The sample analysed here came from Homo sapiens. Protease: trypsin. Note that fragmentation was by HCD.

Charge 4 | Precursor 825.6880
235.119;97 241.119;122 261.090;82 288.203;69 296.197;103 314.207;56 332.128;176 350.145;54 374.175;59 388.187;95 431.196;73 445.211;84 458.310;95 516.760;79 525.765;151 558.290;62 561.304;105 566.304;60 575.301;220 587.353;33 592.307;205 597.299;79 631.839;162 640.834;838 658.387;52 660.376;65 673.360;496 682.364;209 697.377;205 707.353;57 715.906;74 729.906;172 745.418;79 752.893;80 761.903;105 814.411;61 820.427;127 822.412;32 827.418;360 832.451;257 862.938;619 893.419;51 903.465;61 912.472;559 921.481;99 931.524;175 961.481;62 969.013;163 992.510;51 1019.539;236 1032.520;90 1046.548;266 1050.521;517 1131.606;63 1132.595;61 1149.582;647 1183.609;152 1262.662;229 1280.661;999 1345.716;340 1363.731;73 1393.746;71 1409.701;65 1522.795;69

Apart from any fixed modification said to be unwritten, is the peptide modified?
Yes, the peptide has deamidation on N21.

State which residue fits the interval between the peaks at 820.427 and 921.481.
It works out to 101.054, which fits threonine (T) (residue mass 101.048).

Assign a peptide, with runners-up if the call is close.
DVLQNHLTEVLTLVAMELPHN[+0.9840]VSSAEAVLR - 99%

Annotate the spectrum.
235.12,int PH
261.09,int ME
288.20,y2
296.20,int VLT-H2O
314.21,int VLT
332.13,int AME
350.15,int PHN[+0.9840]
374.18,int MEL
431.20,int VAME
445.21,int AMEL
458.31,y4
516.76,b9-H2O(2+)
525.77,b9(2+)
575.30,b10(2+)
587.35,y5
592.31,y11(2+)
631.84,b11(2+)
640.83,y12(2+)
658.39,y6
673.36,b12-H2O(2+)
682.36,b12(2+)
697.38,y13(2+)
707.35,b6
729.91,b13-H2O(2+)
745.42,y7
752.89,y14-H2O(2+)
761.90,y14(2+)
820.43,b7
827.42,y15(2+)
832.45,y8
862.94,y16(2+)
903.47,b8-H2O
912.47,y17(2+)
921.48,b8
931.52,y9
969.01,y18(2+)
1019.54,y19(2+)
1032.52,b9-H2O
1046.55,y10
1050.52,b9
1149.58,b10
1183.61,y11
1262.66,b11
1280.66,y12
1345.72,b12-H2O
1363.73,b12
1393.75,y13
1522.80,y14

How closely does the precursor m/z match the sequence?
The mass error is -0.1 ppm, as the calculated m/z is 825.6881.